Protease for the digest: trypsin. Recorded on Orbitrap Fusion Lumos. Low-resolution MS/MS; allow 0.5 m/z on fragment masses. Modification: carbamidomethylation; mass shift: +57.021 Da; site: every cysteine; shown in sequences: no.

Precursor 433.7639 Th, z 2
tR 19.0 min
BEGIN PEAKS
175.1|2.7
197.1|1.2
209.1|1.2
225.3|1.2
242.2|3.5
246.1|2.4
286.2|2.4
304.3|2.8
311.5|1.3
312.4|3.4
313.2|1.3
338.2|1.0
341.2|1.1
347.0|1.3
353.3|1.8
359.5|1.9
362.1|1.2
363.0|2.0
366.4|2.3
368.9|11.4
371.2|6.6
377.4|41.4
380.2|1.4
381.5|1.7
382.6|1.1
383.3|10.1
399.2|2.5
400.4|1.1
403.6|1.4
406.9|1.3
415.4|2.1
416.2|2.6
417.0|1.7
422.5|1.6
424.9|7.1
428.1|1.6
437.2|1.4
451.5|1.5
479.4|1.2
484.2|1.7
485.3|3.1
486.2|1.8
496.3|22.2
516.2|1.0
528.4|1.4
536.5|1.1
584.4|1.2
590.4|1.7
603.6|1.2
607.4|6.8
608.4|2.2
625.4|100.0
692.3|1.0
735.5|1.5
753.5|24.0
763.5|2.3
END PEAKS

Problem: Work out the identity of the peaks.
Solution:
175.1 y1
246.1 y2
383.3 y3
496.3 y4
625.4 y5
753.5 y6
377.4 y6^2
242.2 b2
371.2 b3
607.4 y5-H2O
304.3 y5-H2O^2
424.9 prec-H2O^2

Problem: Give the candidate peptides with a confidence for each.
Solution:
1) IKEIHAR (confident)